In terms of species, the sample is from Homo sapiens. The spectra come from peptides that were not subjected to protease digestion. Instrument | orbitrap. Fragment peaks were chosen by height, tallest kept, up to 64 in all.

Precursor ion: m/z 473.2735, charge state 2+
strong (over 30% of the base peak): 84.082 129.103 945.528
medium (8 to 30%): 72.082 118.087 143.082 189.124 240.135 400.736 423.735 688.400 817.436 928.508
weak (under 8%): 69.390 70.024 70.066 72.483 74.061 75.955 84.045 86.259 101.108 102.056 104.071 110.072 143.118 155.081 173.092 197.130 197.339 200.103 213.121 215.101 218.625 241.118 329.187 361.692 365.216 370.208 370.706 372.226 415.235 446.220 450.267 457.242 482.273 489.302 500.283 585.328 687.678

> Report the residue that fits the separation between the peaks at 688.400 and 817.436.
A difference of 129.036 is observed; it matches glutamate (E), residue mass 129.043.

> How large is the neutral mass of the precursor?
With 1.00728 as the proton mass, (m/z − 1.00728) × 2 = 944.532 Da.

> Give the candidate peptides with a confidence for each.
KEAQKTAAV
Assignment confidence: high
Not ruled out: -

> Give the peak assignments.
| m/z | ion |
|---|---|
| 72.082 | immonium V |
| 74.061 | immonium T |
| 84.045 | immonium E-H2O |
| 84.082 | immonium K-NH3 |
| 101.108 | a1 |
| 102.056 | immonium E |
| 118.087 | y1 |
| 189.124 | y2 |
| 240.135 | b2-H2O |
| 241.118 | b2-NH3 |
| 329.187 | b3 |
| 370.208 | b7-H2O^2 |
| 370.706 | b7-NH3^2 |
| 372.226 | int(KTAA) |
| 457.242 | b4 |
| 489.302 | y5 |
| 585.328 | b5 |
| 688.400 | y7 |
| 817.436 | y8 |

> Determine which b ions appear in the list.
b3, b4 and b5.

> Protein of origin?
FHF complex subunit HOOK interacting protein 2A (FHIP2A, Q5W0V3), residues 372 to 380.

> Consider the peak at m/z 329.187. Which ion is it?
The ion b3 gives the peak at m/z 329.187; it corresponds to the first 3 residues (KEA), charge 1+.

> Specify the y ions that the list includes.
y1, y2, y5, y7 and y8.